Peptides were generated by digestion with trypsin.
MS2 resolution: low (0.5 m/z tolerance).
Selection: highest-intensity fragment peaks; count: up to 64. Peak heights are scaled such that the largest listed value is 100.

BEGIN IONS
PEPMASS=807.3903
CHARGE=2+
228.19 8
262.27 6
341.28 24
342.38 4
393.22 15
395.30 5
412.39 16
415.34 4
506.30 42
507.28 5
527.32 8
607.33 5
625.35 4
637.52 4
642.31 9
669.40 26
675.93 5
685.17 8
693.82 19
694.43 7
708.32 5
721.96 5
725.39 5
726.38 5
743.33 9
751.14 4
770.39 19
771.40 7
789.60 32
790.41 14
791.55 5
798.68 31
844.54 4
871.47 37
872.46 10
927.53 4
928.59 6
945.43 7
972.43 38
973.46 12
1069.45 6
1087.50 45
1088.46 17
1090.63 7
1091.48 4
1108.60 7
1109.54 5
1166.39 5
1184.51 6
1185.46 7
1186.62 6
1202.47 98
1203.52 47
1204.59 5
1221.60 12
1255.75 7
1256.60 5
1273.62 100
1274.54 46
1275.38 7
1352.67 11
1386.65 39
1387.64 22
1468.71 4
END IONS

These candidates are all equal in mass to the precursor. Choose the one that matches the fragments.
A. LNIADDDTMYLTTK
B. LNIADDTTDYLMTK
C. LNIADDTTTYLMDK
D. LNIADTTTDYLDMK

C. b and y ions that find a matching peak: 14 for A, 17 for B, 25 for C and 17 for D.

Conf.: 99%
Annotation: 228.19 -> b2 | 262.27 -> y2 | 341.28 -> b3 | 393.22 -> y3 | 395.30 -> b4-NH3 | 412.39 -> b4 | 506.30 -> y4 | 507.28 -> y4 isotope | 527.32 -> b5 | 625.35 -> b6-NH3 | 637.52 -> y11++ | 642.31 -> b6 | 669.40 -> y5 | 693.82 -> y12++ | 725.39 -> b7-H2O | 743.33 -> b7 | 770.39 -> y6 | 771.40 -> y6 isotope | 798.68 -> precursor-H2O++ | 844.54 -> b8 | 871.47 -> y7 | 872.46 -> y7 isotope | 927.53 -> b9-H2O | 928.59 -> b9-NH3 | 945.43 -> b9 | 972.43 -> y8 | 973.46 -> y8 isotope | 1069.45 -> y9-H2O | 1087.50 -> y9 | 1088.46 -> y9 isotope | 1090.63 -> b10-H2O | 1108.60 -> b10 | 1109.54 -> b10 isotope | 1184.51 -> y10-H2O | 1185.46 -> y10-NH3 | 1186.62 -> y10-NH3 isotope | 1202.47 -> y10 | 1203.52 -> y10 isotope | 1221.60 -> b11 | 1273.62 -> y11 | 1274.54 -> y11 isotope | 1352.67 -> b12 | 1386.65 -> y12 | 1387.64 -> y12 isotope